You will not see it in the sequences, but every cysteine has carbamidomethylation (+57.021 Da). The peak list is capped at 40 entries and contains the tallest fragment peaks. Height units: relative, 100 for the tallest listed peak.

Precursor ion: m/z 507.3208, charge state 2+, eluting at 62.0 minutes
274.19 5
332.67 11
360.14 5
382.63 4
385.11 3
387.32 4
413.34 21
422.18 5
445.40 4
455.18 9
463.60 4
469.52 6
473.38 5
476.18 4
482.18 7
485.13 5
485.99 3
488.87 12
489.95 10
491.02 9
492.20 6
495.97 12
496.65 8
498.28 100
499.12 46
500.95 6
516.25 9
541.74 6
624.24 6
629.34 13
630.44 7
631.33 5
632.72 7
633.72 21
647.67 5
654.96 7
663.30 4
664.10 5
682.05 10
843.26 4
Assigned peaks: 274.19 y2+ +VR | 387.32 y3+ +L | 516.25 y4+ +E | 629.34 y5+ +L | 422.18 y7++ +TL | 385.11 b4+ | 413.34 y7-H2O++ | 630.44 y5+ iso1
Candidate peptides:
- IGTLLELVR, probable, 95%
Modified residues: none
Molecular formula: C46H84N12O13
Calculated mass: 1012.6281 Da
Explained intensity: 16%
Cleavages seen: 5 of 8
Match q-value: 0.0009
Measured neutral mass: 1012.627 Da

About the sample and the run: Protease: trypsin. The technique used to fragment the peptides was CID. Low-resolution MS/MS; allow 0.5 m/z on fragment masses.